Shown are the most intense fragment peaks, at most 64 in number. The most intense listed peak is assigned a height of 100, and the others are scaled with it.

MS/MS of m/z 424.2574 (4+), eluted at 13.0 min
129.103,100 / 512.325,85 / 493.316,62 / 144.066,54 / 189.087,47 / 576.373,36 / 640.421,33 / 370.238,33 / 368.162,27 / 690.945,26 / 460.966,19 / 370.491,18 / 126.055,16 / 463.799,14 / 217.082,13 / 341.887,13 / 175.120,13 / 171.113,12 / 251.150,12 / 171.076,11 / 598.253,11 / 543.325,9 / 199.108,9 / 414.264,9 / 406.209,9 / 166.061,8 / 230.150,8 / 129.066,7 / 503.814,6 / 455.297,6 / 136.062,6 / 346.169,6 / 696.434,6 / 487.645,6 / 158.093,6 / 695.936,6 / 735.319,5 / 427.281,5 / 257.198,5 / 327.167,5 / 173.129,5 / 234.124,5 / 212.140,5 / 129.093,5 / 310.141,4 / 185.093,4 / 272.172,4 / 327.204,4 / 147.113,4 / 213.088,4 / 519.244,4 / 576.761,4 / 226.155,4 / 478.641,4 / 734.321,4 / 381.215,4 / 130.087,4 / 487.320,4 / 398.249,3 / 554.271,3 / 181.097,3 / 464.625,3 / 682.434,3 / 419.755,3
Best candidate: DTPTKKPVKRPGTIR (very strong)
Mods: none
Chemical formula: C74H132N24O21
Matched intensity: 58%
Source protein: Exocyst complex component 7 (EXOC7, Q9UPT5)
Precursor neutral mass: 1693.000 Da
Order not shown by the fragments: D1-T2, K9-R10, P11-I14
Assignments: 175.120 y1 | 543.325 y5 | 414.264 y7^2 | 463.799 y8^2 | 512.325 y9^2 | 341.887 y9^3 | 576.373 y10^2 | 640.421 y11^2 | 427.281 y11^3 | 690.945 y12^2 | 460.966 y12^3 | 493.316 y13^3 | 370.238 y13^4 | 217.082 b2 | 158.093 y1-NH3 | 503.814 y9-NH3^2 | 682.434 y12-NH3^2 | 189.087 a2 | 419.755 p-H2O^4 | 171.113 internal TP-CO | 181.097 internal TP-H2O | 199.108 internal TP | 212.140 internal TK-H2O | 226.155 internal KP | 230.150 internal TK | 257.198 internal KK | 327.204 internal PTK | 455.297 internal PTKK | 370.491 y13^4 iso1

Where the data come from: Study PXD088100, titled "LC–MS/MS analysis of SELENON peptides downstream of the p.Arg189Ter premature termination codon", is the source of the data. In terms of species, the sample is from Homo sapiens. Whole-cell lysates or FLAG immunoprecipitates were gel-separated, reduced, alkylated and digested in-gel with trypsin. Analysis used EASY-nLC 1000 nano-LC-MS/MS on a Q Exactive Plus. Sample conditions: strain: HEK293; material: cultured cells; genotype: expressing wild-type SELENON (FLAG-tagged); treatment: sodium selenite; dose: 1 µM; extract: FLAG immunoprecipitation, gel-separated. Proteins were digested with trypsin. Method used for fragmentation: HCD.